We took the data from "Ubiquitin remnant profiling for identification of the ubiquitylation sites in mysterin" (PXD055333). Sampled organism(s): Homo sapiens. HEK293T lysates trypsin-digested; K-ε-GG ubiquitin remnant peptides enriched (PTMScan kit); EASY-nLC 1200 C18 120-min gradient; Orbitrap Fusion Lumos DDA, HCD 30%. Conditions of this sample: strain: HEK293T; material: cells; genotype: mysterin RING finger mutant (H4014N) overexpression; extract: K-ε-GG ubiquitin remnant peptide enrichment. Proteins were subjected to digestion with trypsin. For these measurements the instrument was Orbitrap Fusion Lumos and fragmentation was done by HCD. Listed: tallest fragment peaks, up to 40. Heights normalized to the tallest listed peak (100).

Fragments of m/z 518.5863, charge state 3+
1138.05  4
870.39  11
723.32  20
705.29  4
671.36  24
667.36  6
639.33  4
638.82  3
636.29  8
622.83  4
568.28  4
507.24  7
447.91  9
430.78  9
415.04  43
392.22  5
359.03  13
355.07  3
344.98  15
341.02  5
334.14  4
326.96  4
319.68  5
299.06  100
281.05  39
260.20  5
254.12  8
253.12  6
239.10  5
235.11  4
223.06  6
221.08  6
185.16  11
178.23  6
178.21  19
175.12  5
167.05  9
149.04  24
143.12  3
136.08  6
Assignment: QDVK[GG]VFSEDGTSK
Assignment confidence: 90%
Modified residues: a diglycine remnant of ubiquitin on K4
Monoisotopic mass: 1552.7369 Da
Precursor mass error: +0.1 ppm
Bonds covered: 5 of 12
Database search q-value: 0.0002
Source protein: Growth factor receptor-bound protein 10 (GRB10, Q13322)
Protein positions: 168-180
Protein's organism: Homo sapiens
Residues whose order the peaks leave open: Q1-V5, G10-K13
Peaks accounted for:
  723.32 y7
  870.39 y8
  636.29 y6
  254.12 y5++
  507.24 y5
  392.22 y4
  705.29 y7-H2O
  568.28 b4-NH3